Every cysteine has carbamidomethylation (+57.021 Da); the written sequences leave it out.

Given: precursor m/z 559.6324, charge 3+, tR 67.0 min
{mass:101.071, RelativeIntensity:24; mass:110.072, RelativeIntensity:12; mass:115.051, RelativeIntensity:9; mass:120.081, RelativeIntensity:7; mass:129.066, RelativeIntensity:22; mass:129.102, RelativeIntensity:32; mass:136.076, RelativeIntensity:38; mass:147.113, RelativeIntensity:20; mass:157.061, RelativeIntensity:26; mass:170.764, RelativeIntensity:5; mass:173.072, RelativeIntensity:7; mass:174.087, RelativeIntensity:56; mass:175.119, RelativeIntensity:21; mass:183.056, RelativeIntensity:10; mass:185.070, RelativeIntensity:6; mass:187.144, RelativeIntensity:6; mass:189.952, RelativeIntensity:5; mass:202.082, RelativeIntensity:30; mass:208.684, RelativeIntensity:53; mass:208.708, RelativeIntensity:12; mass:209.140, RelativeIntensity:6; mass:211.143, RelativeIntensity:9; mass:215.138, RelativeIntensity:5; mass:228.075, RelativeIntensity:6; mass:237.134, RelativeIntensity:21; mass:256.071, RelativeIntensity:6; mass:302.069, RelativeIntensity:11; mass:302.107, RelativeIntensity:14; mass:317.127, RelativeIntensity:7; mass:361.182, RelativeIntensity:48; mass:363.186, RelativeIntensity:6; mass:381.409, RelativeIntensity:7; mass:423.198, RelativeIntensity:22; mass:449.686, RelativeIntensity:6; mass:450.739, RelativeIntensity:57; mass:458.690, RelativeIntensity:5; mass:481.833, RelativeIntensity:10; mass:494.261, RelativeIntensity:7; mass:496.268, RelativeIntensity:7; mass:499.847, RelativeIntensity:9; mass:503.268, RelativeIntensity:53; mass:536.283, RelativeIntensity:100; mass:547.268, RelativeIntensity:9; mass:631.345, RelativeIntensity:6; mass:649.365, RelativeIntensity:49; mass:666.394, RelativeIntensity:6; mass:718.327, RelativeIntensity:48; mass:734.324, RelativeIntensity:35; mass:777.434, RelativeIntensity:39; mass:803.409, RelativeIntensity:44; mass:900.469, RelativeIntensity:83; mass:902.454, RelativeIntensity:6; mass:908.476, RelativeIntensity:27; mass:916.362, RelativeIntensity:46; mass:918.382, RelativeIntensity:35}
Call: HVGELLQPPSEETLK - near certain
Modifications: none
Elemental formula: C74H121N19O25
Mass error: -1.6 ppm
Share of listed intensity explained: 41%
Backbone bonds with an ion: 7 of 14
From protein: Ribosome biogenesis GTPase YqeH (BSQ49_07870, A0A3Q8CCL2)
Protein's organism: Liquorilactobacillus hordei
Precursor neutral mass: 1675.875 Da
Marked peaks:
| m/z | ion |
|---|---|
| 147.113 | y1 |
| 803.409 | y7 |
| 900.469 | y8 |
| 450.739 | y8(2+) |
| 237.134 | b2 |
| 423.198 | b4 |
| 536.283 | b5 |
| 649.365 | b6 |
| 777.434 | b7 |
| 129.102 | y1-18 |
| 631.345 | b6-18 |
| 209.140 | a2 |
| 101.071 | Q immonium |
| 110.072 | H immonium |

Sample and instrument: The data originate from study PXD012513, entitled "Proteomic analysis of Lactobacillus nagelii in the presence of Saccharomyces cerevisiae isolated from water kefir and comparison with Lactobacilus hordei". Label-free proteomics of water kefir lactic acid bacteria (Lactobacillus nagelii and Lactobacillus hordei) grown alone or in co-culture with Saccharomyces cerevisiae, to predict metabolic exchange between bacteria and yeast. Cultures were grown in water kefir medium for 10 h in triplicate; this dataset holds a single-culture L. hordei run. The sample: organism: Liquorilactobacillus hordei; strain: TMW 1.1822; material: whole culture cells; treatment: none (single culture); time: 10 hour; medium: water kefir medium. Digestion: trypsin. These are HCD spectra acquired on Q Exactive HF.